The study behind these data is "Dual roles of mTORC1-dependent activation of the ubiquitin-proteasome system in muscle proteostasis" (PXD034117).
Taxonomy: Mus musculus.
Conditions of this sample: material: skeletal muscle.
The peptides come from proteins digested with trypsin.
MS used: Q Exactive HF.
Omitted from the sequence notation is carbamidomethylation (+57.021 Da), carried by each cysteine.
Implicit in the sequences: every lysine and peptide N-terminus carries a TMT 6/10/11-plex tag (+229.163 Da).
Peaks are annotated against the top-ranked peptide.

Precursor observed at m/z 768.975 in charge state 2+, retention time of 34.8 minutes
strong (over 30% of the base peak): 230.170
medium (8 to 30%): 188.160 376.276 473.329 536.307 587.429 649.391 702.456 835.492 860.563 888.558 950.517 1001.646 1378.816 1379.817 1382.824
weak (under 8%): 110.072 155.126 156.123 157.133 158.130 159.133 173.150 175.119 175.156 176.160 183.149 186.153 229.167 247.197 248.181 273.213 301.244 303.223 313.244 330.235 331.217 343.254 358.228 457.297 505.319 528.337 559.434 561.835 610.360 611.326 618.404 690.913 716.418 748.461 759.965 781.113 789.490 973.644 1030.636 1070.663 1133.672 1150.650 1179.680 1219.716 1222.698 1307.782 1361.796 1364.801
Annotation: 376.276 = y1 +K, 536.307 = y2 +C, 649.391 = y3 +L, 748.461 = y4 +V, 835.492 = y5 +S, 950.517 = y6 +D, 587.429 = b1 +K, 702.456 = b2 +D, 789.490 = b3 +S, 888.558 = b4 +V, 1001.646 = b5 +L, 559.434 = a1, 860.563 = a4, 973.644 = a5, 759.965 = prec-18^2, 230.170 = cleaved tag
Peptide matches:
  KDSVLCK, probability 0.99
Modifications: only the fixed ones
Molecular formula: C59[13C]12H124N13[15N]3O18S
Monoisotopic mass: 1535.9314 Da
Share of listed intensity explained: 50%
Cleavages seen: 6 of 6
Organism: Mus musculus
Precursor neutral mass: 1535.935 Da